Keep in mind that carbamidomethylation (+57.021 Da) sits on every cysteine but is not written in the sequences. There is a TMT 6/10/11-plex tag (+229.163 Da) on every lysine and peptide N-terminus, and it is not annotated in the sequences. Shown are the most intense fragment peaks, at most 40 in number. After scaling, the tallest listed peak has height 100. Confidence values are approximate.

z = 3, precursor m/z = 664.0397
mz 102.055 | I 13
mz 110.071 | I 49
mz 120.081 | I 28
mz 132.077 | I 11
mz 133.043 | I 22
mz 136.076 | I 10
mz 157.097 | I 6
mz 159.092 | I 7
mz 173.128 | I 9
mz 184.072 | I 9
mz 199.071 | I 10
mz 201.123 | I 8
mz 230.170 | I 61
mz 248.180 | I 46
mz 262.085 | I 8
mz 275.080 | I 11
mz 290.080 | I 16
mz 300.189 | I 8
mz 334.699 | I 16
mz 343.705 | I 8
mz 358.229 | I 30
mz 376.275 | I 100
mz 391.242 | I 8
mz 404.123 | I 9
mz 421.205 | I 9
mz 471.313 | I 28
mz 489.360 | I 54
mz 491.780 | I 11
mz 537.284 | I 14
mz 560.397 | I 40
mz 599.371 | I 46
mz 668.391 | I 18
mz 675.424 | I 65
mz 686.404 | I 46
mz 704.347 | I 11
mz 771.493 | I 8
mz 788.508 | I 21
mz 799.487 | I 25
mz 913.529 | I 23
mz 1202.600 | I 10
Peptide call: QIQSLNCEIDALK
Match confidence: firm
Close rivals: n/a
Molecular formula: C80[13C]8H150N20[15N]2O27S
Share of listed intensity explained: 72%
Fragment annotation:
102.06,Imm-E
133.04,Imm-C(cam)
173.13,internal-SL-CO
201.12,internal-SL
230.17,cleaved tag
262.09,internal-CE-CO
275.08,internal-NC
290.08,internal-CE
358.23,b1
376.28,y1
404.12,internal-NCE
471.31,b2
489.36,y2
560.40,y3
599.37,b3
668.39,b4-H2O
675.42,y4
686.40,b4
771.49,a5
788.51,y5
799.49,b5
913.53,b6
1202.60,b8

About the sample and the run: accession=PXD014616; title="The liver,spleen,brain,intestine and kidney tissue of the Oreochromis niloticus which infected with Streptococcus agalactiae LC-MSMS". The sample is from Oreochromis niloticus niloticus. The digesting enzyme was trypsin. Acquisition details: instrument Q Exactive, fragmentation HCD.